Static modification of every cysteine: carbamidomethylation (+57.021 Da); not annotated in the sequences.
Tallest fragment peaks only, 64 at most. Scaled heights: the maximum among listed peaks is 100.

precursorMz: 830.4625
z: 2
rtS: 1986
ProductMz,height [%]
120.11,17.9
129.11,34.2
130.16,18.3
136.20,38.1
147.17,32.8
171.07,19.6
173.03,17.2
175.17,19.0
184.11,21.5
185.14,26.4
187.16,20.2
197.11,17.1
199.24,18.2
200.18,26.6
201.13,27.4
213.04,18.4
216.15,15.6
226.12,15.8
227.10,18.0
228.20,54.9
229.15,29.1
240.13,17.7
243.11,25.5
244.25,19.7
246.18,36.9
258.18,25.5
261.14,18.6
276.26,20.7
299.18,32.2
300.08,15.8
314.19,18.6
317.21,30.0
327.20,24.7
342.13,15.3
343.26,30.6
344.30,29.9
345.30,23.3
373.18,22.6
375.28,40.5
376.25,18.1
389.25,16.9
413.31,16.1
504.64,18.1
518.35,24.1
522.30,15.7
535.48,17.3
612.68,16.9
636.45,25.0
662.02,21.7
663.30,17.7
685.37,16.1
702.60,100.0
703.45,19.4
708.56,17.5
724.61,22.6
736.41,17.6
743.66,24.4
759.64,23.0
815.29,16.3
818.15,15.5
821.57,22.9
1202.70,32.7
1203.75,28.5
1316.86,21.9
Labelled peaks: {"y1+": 147.17, "y2+": 276.26, "y3+": 389.25, "y4+": 518.35, "y6+": 759.64, "y10+": 1202.70, "b3+": 246.18, "b12++": 636.45, "y1-H2O+": 129.11, "y2-H2O+": 258.18, "b3-H2O+": 228.20, "b4-H2O+": 327.20, "a4+": 317.21, "parent-H2O++": 821.57, "y10+ isotope": 1203.75}
Leading candidate: SGTVLTNDLKIEIEK
Conf.: near certain
Modifications: none
Elemental formula: C72H126N18O26
Mass error: +0.8 ppm
Explained intensity: 28%
Bond coverage: 7 of 14
Protein: Superoxide dismutase [Mn] (sodA, P57286)
Precursor neutral mass: 1658.910 Da

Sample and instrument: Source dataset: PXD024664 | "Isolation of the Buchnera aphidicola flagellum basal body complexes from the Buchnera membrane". Source organism: Buchnera aphidicola str. APS (Acyrthosiphon pisum). Sample details: strain: APS (symbiont of Acyrthosiphon pisum); material: Buchnera cells isolated from pea aphids; host: Acyrthosiphon pisum line LSR1, 4th instar. Proteins were cut into peptides with trypsin. Measured on Orbitrap Fusion. Fragment masses are of low resolution, good to about 0.5 m/z.